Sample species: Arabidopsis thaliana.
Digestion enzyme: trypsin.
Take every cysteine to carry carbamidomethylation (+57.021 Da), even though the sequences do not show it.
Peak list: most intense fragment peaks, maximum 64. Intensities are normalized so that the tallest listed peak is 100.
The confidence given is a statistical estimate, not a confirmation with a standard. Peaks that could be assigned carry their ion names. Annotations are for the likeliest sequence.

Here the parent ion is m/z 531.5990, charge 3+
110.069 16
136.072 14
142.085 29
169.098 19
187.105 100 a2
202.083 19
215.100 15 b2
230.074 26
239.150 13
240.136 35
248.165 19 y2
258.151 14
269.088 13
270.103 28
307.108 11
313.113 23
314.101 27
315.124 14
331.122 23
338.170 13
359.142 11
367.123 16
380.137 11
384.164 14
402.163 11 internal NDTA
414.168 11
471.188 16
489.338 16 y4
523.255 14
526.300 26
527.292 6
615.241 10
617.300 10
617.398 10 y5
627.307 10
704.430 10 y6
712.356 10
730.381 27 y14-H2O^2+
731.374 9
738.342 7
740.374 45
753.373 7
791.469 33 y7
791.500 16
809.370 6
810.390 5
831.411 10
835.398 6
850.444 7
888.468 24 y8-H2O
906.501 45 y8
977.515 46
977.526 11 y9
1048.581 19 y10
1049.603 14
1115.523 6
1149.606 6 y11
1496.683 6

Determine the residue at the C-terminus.
Lysine (K).

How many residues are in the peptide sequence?
Number of residues: 15.

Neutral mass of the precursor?
Evaluating 3 × (m/z − 1.00728) gives 1591.775 Da.

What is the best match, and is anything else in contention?
DVNDTAADSSQKLTK (99%)